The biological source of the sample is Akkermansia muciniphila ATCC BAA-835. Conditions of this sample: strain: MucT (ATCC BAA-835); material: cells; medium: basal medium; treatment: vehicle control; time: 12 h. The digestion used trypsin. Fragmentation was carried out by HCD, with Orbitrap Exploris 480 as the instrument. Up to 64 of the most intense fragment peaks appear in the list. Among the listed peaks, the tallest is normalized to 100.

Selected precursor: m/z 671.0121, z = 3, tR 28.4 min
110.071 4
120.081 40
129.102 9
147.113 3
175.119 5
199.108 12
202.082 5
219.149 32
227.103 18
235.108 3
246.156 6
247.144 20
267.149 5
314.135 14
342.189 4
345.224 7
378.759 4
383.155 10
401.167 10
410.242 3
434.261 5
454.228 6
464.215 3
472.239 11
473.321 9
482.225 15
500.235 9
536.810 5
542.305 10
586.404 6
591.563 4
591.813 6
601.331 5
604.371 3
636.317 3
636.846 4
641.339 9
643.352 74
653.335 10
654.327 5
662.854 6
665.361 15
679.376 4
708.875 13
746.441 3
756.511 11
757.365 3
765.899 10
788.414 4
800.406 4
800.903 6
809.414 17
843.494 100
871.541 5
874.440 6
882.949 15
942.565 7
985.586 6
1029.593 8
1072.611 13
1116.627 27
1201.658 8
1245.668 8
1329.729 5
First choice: VFFSNSGAESNDGLIKVAR
Confidence: 99%
Elemental formula: C88H139N25O29
Theoretical neutral mass: 2010.0171 Da
Precursor error: -1.3 ppm
Share of listed intensity explained: 38%
Protein match: Acetylornithine and succinylornithine aminotransferase (Amuc_0872, B2UQH0)
Residues: 98-116
Species: Akkermansia muciniphila
Measured neutral mass: 2010.014 Da
Fragment annotation: 120.081 is imm(F) | 175.119 is y1 | 219.149 is a2 | 246.156 is y2 | 247.144 is b2 | 345.224 is y3 | 378.759 is y7(2+) | 473.321 is y4 | 536.810 is y10(2+) | 586.404 is y5 | 601.331 is y11(2+) | 636.846 is y12(2+) | 665.361 is y13(2+) | 708.875 is y14(2+) | 756.511 is y7 | 765.899 is y15(2+) | 800.406 is y16-18(2+) | 800.903 is y16-17(2+) | 809.414 is y16(2+) | 871.541 is y8 | 874.440 is b17-18(2+) | 882.949 is y17(2+) | 985.586 is y9 | 1072.611 is y10 | 1201.658 is y11